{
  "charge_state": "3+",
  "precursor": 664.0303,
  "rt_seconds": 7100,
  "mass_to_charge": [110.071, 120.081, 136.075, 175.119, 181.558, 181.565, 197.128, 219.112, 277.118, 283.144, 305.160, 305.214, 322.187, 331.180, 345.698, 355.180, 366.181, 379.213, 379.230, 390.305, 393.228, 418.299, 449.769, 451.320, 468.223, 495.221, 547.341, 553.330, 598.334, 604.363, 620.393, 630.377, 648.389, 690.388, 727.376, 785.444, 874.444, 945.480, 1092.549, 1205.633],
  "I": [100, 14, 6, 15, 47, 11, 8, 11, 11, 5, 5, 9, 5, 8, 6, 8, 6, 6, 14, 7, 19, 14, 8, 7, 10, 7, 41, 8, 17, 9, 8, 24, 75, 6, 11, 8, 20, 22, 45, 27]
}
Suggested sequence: [TMTpro]-IETHLFAFEIYFR
Match probability: 0.99
Also possible: none
Mods: a TMTpro tag on the N-terminus
Elemental formula: C91[13C]7H141N19[15N]2O23
Monoisotopic mass: 1989.0685 Da
Precursor error: +0.3 ppm
Intensity explained: 79%
Species: Homo sapiens
Observed mass: 1989.069 Da
Stretches of unproven order: I10-Y11
Explained peaks: Imm-H (110.071), Imm-F (120.081), Imm-Y (136.075), y1+ (175.119), int(FA) (219.112), int(FE) (277.118), y2-NH3+ (305.160), whole tag (305.214), y2+ (322.187), int(FAF) (366.181), a1+ (390.305), b4++ (393.228), b1+ (418.299), b5++ (449.769), y3-NH3+ (468.223), int(FAFE) (495.221), b2+ (547.341), y4+ (598.334), a3+ (620.393), b3-H2O+ (630.377), b3+ (648.389), y5+ (727.376), b4+ (785.444), y6+ (874.444), y7+ (945.480), y8+ (1092.549), y9+ (1205.633)

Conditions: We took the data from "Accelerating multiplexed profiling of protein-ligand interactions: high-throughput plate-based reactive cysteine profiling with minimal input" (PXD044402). The analysed material came from Homo sapiens. Recorded for this sample: strain: HEK293T; material: cell lysate; extract: DBIA-labelled cysteine peptides, streptavidin enrichment. Digestion was done with trypsin. Spectra were acquired by HCD fragmentation; the instrument was Orbitrap Eclipse.